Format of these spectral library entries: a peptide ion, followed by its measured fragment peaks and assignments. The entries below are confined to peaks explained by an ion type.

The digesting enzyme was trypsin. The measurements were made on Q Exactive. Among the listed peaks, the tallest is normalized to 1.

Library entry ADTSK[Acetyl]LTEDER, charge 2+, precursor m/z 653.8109
[126.092, 0.39] "imm. K(ac)-17"
[143.118, 0.07] "imm. K(ac)"
[158.093, 0.03] "y1-17"
[159.077, 0.06] "a2"
[171.077, 0.05] "int. TS-18"
[175.119, 0.17] "y1"
[187.072, 0.11] "b2"
[189.087, 0.02] "int. TS"
[217.083, 0.03] "int. DT"
[240.134, 0.06] "int. SK[Acetyl]-18"
[258.145, 0.09] "int. SK[Acetyl]"
[270.109, 0.04] "b3-18"
[287.135, 0.02] "y2-17"
[288.120, 0.06] "b3"
[304.162, 0.63] "y2"
[341.183, 0.09] "int. TSK[Acetyl]-18"
[357.141, 0.06] "b4-18"
[359.193, 0.05] "int. TSK[Acetyl]"
[371.230, 0.04] "int. SK[Acetyl]L"
[419.189, 0.10] "y3"
[527.247, 0.06] "b5-18"
[530.222, 0.03] "y4-18"
[545.258, 0.03] "b5"
[548.231, 0.12] "y4"
[631.269, 0.02] "y5-18"
[649.280, 0.81] "y5"
[744.355, 0.05] "y6-18"
[762.364, 1.00] "y6"
[932.470, 0.48] "y7"
[1001.485, 0.03] "y8-18"
[1019.501, 0.35] "y8"
[1120.551, 0.11] "y9"
How sure: probable, 90%

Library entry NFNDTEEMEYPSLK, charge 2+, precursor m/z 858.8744
[129.102, 0.09] "y1-18"
[136.076, 0.07] "imm. Y"
[147.113, 0.12] "y1"
[157.097, 0.03] "int. PS-28"
[167.082, 0.03] "int. PS-18"
[185.092, 0.04] "int. PS"
[201.123, 0.02] "int. SL"
[202.082, 0.03] "int. ND-28"
[230.078, 0.03] "int. ND"
[234.124, 0.48] "a2"
[245.092, 0.11] "b2-17"
[260.198, 0.08] "y2"
[261.090, 0.04] "int. EM"
[262.119, 0.18] "b2"
[280.166, 0.06] "int. PSL-18"
[298.176, 0.05] "int. PSL"
[347.230, 0.04] "y3"
[359.136, 0.04] "b3-17"
[377.146, 0.03] "int. FND"
[426.272, 0.09] "y4-18"
[444.282, 1.00] "y4"
[607.346, 0.38] "y5"
[736.389, 0.09] "y6"
[867.430, 0.27] "y7"
[996.472, 0.17] "y8"
[1125.518, 0.12] "y9"
[1226.565, 0.04] "y10"
[1341.582, 0.04] "y11"
[1438.614, 0.05] "y12-17"
[1455.635, 0.05] "y12"
[1456.650, 0.06] "y12+i"
How sure: confident, 99%

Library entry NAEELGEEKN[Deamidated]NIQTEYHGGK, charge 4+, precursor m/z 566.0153
[158.093, 0.36] "a2"
[169.061, 0.08] "b2-17"
[186.087, 0.15] "b2"
[261.157, 0.24] "y3"
[398.215, 0.30] "y4"
[451.212, 0.11] "y8-18^2"
[451.705, 0.07] "y8-17^2"
[561.279, 0.29] "y5"
[672.312, 0.07] "y6-18"
[690.320, 0.19] "y6"
[695.344, 0.07] "y12^2"
[786.363, 0.13] "b14^2"
[791.368, 1.00] "y7"
[901.413, 0.09] "y8-18"
[902.404, 0.27] "y8-17"
[919.428, 0.21] "y8"
[1032.507, 0.08] "y9"
[1146.551, 0.08] "y10"
[1261.577, 0.16] "y11"
How sure: probable, 90%
Also possible: NAEELGEEKNN[Deamidated]IQTEYHGGK (unlikely, 5%)

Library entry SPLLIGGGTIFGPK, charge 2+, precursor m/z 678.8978
[120.081, 0.14] "imm. F"
[127.086, 0.04] "int. GP-28"
[129.102, 0.14] "y1-18"
[130.086, 0.03] "y1-17"
[147.112, 0.10] "y1"
[155.082, 0.03] "int. GP"
[157.097, 0.29] "a2"
[183.148, 0.15] "int. PL-28"
[185.092, 0.50] "b2"
[199.180, 0.14] "int. LL-28"
[211.144, 0.21] "int. PL"
[226.154, 0.07] "y2-18"
[227.176, 0.03] "int. LL"
[244.165, 0.19] "y2"
[280.166, 0.28] "b3-18"
[283.177, 0.02] "y3-18"
[298.176, 1.00] "b3"
[301.187, 0.38] "y3"
[324.227, 0.09] "int. PLL"
[383.265, 0.17] "a4"
[393.245, 0.03] "b4-18"
[411.260, 0.34] "b4"
[448.254, 0.49] "y4"
[561.338, 0.08] "y5"
[776.424, 0.13] "y8"
[833.453, 0.79] "y9"
[946.535, 0.45] "y10"
[1059.609, 0.24] "y11"
[1172.701, 0.10] "y12"
How sure: confident, 99%

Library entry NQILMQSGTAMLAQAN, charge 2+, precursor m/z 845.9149
[101.069, 0.17] "imm. Q"
[104.053, 0.25] "imm. M"
[133.060, 0.46] "y1"
[157.133, 0.05] "int. LA-28"
[172.107, 0.07] "int. AQ-28"
[185.128, 0.08] "int. LA"
[187.071, 0.17] "y2-17"
[198.086, 0.03] "int. QS-18"
[200.102, 0.40] "int. AQ"
[203.084, 0.04] "int. AM"
[204.098, 0.25] "y2"
[216.096, 0.03] "int. QS"
[217.136, 0.06] "int. LM-28"
[226.081, 0.24] "b2-17"
[243.108, 1.00] "b2"
[245.131, 0.07] "int. LM"
[260.105, 0.06] "int. MQ"
[271.140, 0.12] "int. AQA"
[313.187, 0.12] "int. LAQ"
[314.145, 0.16] "y3-18"
[315.127, 0.08] "y3-17"
[316.167, 0.05] "int. AML"
[328.196, 0.04] "a3"
[332.155, 0.04] "y3"
[339.165, 0.12] "b3-17"
[356.192, 0.76] "b3"
[384.224, 0.04] "int. LAQA"
[386.167, 0.03] "y4-17"
[403.192, 0.03] "y4"
[452.247, 0.06] "b4-17"
[469.276, 0.24] "b4"
[600.312, 0.07] "b5"
[728.366, 0.05] "b6"
[802.365, 0.04] "y8-17"
[1026.509, 0.31] "b10-18"
[1027.485, 0.09] "b10-17"
[1044.506, 0.09] "b10"
[1175.548, 0.03] "b11"
How sure: confident, 99%

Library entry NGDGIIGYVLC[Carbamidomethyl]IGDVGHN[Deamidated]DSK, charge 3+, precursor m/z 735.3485
[155.044, 0.08] "b2-17"
[172.072, 0.25] "b2"
[193.098, 0.10] "int. GY-28"
[221.092, 0.20] "int. GY"
[234.145, 0.32] "y2"
[246.127, 0.11] "int. LC[Carbamidomethyl]-28"
[274.122, 0.13] "int. LC[Carbamidomethyl]"
[287.099, 0.10] "b3"
[320.161, 0.27] "int. GYV"
[327.094, 0.16] "b4-17"
[334.176, 0.26] "int. IGY"
[344.121, 0.30] "b4"
[349.170, 0.10] "y3"
[433.245, 0.20] "int. IGYV"
[440.178, 0.17] "b5-17"
[464.200, 0.40] "y4"
[640.268, 0.09] "y6-18"
[658.278, 0.45] "y6"
[757.348, 0.62] "y7"
[872.373, 0.15] "y8"
[911.385, 0.15] "y9-18"
[929.398, 1.00] "y9"
[1024.462, 0.09] "y10-18"
[1042.482, 0.67] "y10"
[1185.495, 0.22] "y11-17"
[1202.511, 0.70] "y11"
[1297.581, 0.11] "y12-18"
[1315.593, 0.68] "y12"
[1414.657, 0.16] "y13"
How sure: confident, 98%